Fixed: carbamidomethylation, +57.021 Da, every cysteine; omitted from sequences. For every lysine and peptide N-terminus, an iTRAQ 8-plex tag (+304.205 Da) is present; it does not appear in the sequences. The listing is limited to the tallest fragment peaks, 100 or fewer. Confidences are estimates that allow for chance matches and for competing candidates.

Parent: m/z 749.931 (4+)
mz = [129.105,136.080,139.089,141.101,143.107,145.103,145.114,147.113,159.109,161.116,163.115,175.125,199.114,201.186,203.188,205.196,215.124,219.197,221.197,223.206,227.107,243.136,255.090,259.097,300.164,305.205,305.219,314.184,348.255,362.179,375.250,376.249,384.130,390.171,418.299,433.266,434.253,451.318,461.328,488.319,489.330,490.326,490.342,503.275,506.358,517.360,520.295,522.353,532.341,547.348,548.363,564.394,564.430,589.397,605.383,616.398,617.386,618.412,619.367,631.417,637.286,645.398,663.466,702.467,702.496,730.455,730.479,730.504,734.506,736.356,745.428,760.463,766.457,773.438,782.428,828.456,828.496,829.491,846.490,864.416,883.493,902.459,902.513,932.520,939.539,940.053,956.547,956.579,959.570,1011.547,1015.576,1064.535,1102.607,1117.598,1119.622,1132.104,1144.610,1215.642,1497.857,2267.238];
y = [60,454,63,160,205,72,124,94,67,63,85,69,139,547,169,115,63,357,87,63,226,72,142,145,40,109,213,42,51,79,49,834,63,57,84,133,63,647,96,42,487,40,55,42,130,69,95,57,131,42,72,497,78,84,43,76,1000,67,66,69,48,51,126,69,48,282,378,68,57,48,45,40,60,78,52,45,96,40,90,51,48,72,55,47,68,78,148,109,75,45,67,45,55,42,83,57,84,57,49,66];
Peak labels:
mz,ion
451.318,y1 +K
564.394,y2 +L
663.466,y3 +V
734.506,y4 +A
2267.238,y14
376.249,b1 +A
489.330,b2 +L
617.386,b3 +Q
730.479,b4 +L
956.579,b6 +PE
1119.622,b7 +Y
1132.104,b14++
939.539,b6-NH3
1102.607,b7-NH3
348.255,a1
461.328,a2
589.397,a3
745.428,prec-H2O++++
773.438,internal-PNKE
Likeliest peptide: ALQLPEYPNKEELEAVLK
Match confidence: high
Alternative assignments: none in contention
Molecular formula: C116[13C]21H226N31[15N]3O39
Cleavages seen: 10 of 17
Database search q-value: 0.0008
Residues the ladder does not order: P5-E6, P8-E14

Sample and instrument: Taxonomy: Arachis hypogaea. Recorded for this sample: run type: fraction series; material: shell; extract: high-pH reversed-phase peptide fraction; itraq channels: mixed treatment conditions. The enzyme used for digestion was trypsin. The experiment used TripleTOF 5600 as its mass spectrometer.